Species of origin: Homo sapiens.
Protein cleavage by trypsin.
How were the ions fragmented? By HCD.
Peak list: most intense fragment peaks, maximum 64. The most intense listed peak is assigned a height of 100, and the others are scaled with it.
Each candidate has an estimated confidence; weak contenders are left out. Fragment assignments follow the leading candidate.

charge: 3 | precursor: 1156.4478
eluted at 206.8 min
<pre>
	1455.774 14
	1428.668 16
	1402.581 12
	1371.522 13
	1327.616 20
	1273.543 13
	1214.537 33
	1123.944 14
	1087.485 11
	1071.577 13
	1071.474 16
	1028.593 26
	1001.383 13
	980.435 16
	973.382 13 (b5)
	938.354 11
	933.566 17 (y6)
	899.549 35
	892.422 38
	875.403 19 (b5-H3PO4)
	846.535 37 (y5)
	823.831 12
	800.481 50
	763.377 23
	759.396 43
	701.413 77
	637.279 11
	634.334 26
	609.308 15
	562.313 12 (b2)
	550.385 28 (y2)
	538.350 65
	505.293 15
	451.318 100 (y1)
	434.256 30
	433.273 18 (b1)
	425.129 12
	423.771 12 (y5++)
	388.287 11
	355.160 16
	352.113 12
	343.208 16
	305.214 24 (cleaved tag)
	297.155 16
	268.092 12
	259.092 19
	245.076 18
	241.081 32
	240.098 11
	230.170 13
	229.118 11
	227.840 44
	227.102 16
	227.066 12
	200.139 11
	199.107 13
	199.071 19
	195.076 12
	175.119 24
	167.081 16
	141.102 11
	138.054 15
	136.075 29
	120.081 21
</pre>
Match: [TMTpro]-QEDS[Phospho]ES[Phospho]S[Phospho]EEES[Phospho]DSEEAAASPAQVK[TMTpro]
Estimated confidence: unlikely, 25%
Other possibilities: [TMTpro]-QEDS[Phospho]ES[Phospho]S[Phospho]EEESDS[Phospho]EEAAASPAQVK[TMTpro] (unlikely, 20%); [TMTpro]-QEDS[Phospho]ESS[Phospho]EEES[Phospho]DS[Phospho]EEAAASPAQVK[TMTpro] (unlikely, 15%); [TMTpro]-QEDS[Phospho]ES[Phospho]SEEES[Phospho]DS[Phospho]EEAAASPAQVK[TMTpro] (unlikely, 10%); other (unlikely, 30%)
Localization is not certain.